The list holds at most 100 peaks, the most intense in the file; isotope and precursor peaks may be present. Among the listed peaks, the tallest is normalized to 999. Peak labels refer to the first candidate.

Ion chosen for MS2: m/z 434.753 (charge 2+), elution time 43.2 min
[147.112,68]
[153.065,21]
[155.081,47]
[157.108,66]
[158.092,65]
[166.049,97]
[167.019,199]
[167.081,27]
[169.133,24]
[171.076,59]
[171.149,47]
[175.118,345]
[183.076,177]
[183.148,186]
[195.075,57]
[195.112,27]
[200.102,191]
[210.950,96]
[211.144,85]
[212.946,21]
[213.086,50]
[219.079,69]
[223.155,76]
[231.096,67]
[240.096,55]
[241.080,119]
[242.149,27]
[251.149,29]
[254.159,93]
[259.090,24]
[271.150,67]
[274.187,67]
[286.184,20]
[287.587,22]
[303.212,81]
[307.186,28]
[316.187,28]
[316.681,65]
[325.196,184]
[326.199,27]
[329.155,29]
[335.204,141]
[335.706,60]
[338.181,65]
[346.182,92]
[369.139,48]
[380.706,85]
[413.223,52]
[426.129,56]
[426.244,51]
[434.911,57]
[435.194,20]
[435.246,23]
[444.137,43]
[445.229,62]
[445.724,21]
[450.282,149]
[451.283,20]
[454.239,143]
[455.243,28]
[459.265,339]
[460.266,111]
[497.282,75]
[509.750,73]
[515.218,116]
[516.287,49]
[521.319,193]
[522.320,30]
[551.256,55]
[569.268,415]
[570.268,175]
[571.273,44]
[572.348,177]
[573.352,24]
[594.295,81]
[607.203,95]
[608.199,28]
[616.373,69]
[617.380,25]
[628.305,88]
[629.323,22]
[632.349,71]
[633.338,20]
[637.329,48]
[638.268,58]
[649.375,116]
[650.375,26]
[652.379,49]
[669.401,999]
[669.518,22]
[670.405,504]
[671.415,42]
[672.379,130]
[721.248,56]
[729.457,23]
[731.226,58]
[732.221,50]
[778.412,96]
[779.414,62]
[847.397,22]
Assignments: y(1) = 175.118, y(3) = 346.182, y(4) = 459.265, y(5) = 572.348, y(6) = 669.401, y(6)++ = 335.204, b(2) = 200.102, y(1)-H2O = 157.108, y(1)-NH3 = 158.092, y(3)-NH3 = 329.155, y(6)-NH3 = 652.379, b(2)-NH3 = 183.076, y(6)++ iso1 = 335.706, y(4) iso1 = 460.266, y(5) iso1 = 573.352, y(6) iso1 = 670.405
Best match: AQPILNGR
How sure: 98%
Molecular formula: C37H65N13O11 | Explained intensity: 37% | Backbone bonds with an ion: 5 of 7 | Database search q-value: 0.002 | Protein: Elongation factor for RNA polymerase II (Ell, D4A753) | Organism: Rattus norvegicus | Residues whose order the peaks leave open: A1-Q2, N6-G7
Another precursor seems to contribute: RPAEDMEEEQAFKR, 4+, precursor 434.71. Ions: b(2) = 254.159, y(2) = 303.212, b(3) = 325.196, y(3) = 450.282, b(4) = 454.239, y(4) = 521.319, b(5) = 569.268, y(5) = 649.375, y(6) = 778.412

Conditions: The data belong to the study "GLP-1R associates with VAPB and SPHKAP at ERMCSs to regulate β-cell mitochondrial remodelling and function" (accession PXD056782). Species of origin: Rattus norvegicus. Proteins were subjected to digestion with trypsin. Fragment spectra were generated by HCD and measured on Q Exactive.